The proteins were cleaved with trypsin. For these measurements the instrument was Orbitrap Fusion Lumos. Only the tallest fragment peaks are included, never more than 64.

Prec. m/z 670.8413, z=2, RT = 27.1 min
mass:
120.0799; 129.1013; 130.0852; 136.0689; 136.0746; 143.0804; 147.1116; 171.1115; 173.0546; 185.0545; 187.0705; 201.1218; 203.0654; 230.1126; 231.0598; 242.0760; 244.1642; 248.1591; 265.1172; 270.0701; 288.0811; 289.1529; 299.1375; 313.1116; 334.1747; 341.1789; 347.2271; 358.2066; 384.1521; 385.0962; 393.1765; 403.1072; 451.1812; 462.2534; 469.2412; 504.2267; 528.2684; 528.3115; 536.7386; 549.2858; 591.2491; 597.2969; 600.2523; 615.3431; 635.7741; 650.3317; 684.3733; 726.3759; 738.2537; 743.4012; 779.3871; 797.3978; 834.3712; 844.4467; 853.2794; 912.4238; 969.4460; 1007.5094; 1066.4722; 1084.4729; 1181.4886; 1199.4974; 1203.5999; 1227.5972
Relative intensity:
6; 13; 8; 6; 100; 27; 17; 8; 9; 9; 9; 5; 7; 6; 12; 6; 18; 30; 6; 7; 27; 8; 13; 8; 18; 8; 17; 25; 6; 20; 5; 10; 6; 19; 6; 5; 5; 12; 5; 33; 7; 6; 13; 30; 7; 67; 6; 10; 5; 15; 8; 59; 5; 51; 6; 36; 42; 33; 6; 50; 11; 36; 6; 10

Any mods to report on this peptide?
Nope.

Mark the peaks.
y1 = 147.1116, y2 = 244.1642, y3 = 358.2066, y5 = 528.3115, y6 = 615.3431, y7 = 743.4012, y8 = 844.4467, y9 = 1007.5094, y11 = 1227.5972, b2 = 171.1115, b3 = 334.1747, y1-H2O = 129.1013, y1-NH3 = 130.0852, y3-NH3 = 341.1789, y7-NH3 = 726.3759, internal-GYY = 384.1521, internal-YTQ = 393.1765, Imm-Y = 136.0746

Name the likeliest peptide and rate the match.
IGYYTQSGINPK, probability 99%

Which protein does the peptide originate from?
ABC transporter related (Fjoh_4996, A5F9X7), residues 377 to 388.

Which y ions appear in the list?
y1, y2, y3, y5, y6, y7, y8, y9 and y11.

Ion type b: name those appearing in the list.
b2 and b3.